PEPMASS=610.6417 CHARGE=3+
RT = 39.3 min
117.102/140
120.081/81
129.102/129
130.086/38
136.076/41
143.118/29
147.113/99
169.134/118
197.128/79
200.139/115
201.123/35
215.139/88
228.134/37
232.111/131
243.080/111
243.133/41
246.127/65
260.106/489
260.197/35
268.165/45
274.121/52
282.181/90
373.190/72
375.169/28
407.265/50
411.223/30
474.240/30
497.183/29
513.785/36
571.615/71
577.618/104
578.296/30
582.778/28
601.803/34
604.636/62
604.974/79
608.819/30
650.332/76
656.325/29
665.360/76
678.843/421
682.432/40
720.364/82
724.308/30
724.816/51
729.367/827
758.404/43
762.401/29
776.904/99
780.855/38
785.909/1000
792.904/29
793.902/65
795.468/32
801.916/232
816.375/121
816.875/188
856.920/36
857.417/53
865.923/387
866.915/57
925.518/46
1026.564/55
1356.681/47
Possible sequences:
- VC[Carbamidomethyl]LTGGSETNEFKFLK (99%)
Calculated mass: 1828.9029 Da
Error: +0.2 ppm
Explained intensity: 70%
Observed mass: 1828.903 Da
Order not shown by the fragments: G6-E8, N10-E11, F12-K13
Peaks accounted for:
785.909 → y14(2+)
729.367 → y13(2+)
260.106 → b2
678.843 → y12(2+)
865.923 → y15(2+)
232.111 → a2
129.102 → y1-18
577.618 → y15(3+)
776.904 → y14-18(2+)
147.113 → y1
215.139 → int(LT)
720.364 → y13-18(2+)
120.081 → imm(F)
604.974 → precursor-18(3+) iso1
197.128 → int(LT-18)
650.332 → y11(2+)
373.190 → b3
246.127 → int(C[Carbamidomethyl]L-28)
604.636 → precursor-18(3+)
1026.564 → y8
857.417 → y15-17(2+)
274.121 → int(C[Carbamidomethyl]L)
407.265 → y3
1356.681 → y12
925.518 → y7
682.432 → y5
130.086 → y1-17
856.920 → y15-18(2+)
513.785 → y8(2+)
260.197 → y2
474.240 → b4
375.169 → int(C[Carbamidomethyl]LT)

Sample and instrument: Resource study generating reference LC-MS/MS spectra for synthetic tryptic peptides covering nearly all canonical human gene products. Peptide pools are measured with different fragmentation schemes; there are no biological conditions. Fragmentation used: HCD. The peptides are synthetic standards.